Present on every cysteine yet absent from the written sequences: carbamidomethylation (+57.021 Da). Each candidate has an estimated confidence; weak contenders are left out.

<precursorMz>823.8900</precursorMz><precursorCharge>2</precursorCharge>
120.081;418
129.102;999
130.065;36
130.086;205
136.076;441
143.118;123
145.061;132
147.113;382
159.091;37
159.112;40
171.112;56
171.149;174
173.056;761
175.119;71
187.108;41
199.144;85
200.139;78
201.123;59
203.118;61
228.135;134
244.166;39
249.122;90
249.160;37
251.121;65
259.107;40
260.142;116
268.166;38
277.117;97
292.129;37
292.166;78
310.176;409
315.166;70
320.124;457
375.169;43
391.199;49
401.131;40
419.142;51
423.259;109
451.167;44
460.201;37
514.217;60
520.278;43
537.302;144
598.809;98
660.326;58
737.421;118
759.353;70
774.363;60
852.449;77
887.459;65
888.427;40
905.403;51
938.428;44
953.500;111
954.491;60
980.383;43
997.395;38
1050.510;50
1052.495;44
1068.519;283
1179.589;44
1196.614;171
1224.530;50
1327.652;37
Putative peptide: (+43.01)-EFMKDTDSINLYK (high, 99%)
Modified residues: carbamylation on the N-terminus
Chemical formula: C72H111N17O25S
Monoisotopic mass: 1645.7658 Da
Precursor error: -0.2 ppm
Order taken from the database: none
Matched peaks:
147.113	y1
310.176	y2
423.259	y3
537.302	y4
737.421	y6
852.449	y7
953.500	y8
1068.519	y9
1196.614	y10
598.809	y10++
1327.652	y11
173.056	b1
320.124	b2
451.167	b3
997.395	b8
1224.530	b10
129.102	y1-H2O
130.086	y1-NH3
292.166	y2-H2O
520.278	y4-NH3
1050.510	y9-H2O
1179.589	y10-NH3
145.061	a1
292.129	a2
200.139	int. IN-CO
201.123	int. SI
228.135	int. IN
260.142	int. MK
315.166	int. SIN
375.169	int. MKD
391.199	int. NLY
419.142	int. DTDS
460.201	int. KDTD
120.081	imm(F)
136.076	imm(Y)

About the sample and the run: The sample derives from Homo sapiens. Conditions of this sample: material: lung tissue; clinical group: lung squamous cell carcinoma tumor; method: label-free LC-MS/MS, Q Exactive, basic reversed-phase fractionation; fraction: bRPLC fraction 02. The proteins underwent trypsin digestion. Fragmentation | HCD.